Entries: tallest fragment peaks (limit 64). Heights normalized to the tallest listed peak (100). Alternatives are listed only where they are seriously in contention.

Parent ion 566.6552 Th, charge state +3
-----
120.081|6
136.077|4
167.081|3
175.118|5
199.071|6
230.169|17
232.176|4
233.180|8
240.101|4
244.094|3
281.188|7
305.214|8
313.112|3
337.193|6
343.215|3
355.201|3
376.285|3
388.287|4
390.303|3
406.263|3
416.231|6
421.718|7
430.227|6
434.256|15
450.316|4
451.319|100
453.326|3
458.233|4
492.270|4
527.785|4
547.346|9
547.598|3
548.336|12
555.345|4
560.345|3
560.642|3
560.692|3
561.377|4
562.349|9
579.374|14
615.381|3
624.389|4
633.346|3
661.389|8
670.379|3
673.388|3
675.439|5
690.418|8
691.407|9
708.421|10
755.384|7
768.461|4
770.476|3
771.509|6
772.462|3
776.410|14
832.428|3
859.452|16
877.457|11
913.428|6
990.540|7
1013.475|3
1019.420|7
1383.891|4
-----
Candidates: {"[TMTpro]-ELNDTLEQK[TMTpro]": 0.99}
Mods: a TMTpro tag on the N-terminus and a TMTpro tag on K9 | Formula: C61[13C]14H126N14[15N]4O25 | Calculated mass: 1696.9493 Da | Error: -3.2 ppm | Matched intensity: 46% | Observed mass: 1696.944 Da | Stretches of unproven order: L2-N3
Fragment annotation:
-----
120.081|6 [?]
136.077|4 [?]
167.081|3 [?]
175.118|5 [?]
199.071|6 [?]
230.169|17 [?]
232.176|4 [?]
233.180|8 [?]
240.101|4 [?]
244.094|3 [?]
281.188|7 [?]
305.214|8 [whole tag]
313.112|3 [?]
337.193|6 [?]
343.215|3 [?]
355.201|3 [?]
376.285|3 [?]
388.287|4 [?]
390.303|3 [?]
406.263|3 [a_1+]
416.231|6 [?]
421.718|7 [?]
430.227|6 [?]
434.256|15 [b_1+]
450.316|4 [?]
451.319|100 [y_1+]
453.326|3 [?]
458.233|4 [?]
492.270|4 [?]
527.785|4 [?]
547.346|9 [?]
547.598|3 [?]
548.336|12 [?]
555.345|4 [?]
560.345|3 [?]
560.642|3 [?]
560.692|3 [?]
561.377|4 [?]
562.349|9 [y_2-NH3+]
579.374|14 [y_2+]
615.381|3 [?]
624.389|4 [?]
633.346|3 [?]
661.389|8 [b_3+]
670.379|3 [?]
673.388|3 [?]
675.439|5 [?]
690.418|8 [?]
691.407|9 [?]
708.421|10 [y_3+]
755.384|7 [?]
768.461|4 [?]
770.476|3 [?]
771.509|6 [?]
772.462|3 [?]
776.410|14 [b_4+]
832.428|3 [?]
859.452|16 [b_5-H2O+]
877.457|11 [b_5+]
913.428|6 [?]
990.540|7 [b_6+]
1013.475|3 [?]
1019.420|7 [?]
1383.891|4 [?]
-----

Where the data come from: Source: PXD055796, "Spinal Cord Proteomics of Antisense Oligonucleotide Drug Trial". Sample from Homo sapiens. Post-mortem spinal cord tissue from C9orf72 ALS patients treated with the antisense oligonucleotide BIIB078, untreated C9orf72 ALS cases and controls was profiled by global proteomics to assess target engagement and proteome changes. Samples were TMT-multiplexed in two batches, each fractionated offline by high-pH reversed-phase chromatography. Sample details: run type: fraction series; material: spinal cord tissue; extract: high-pH reversed-phase peptide fraction; fraction: 55. Proteins were proteolysed with trypsin. Note that the data were acquired on Orbitrap Astral with HCD fragmentation.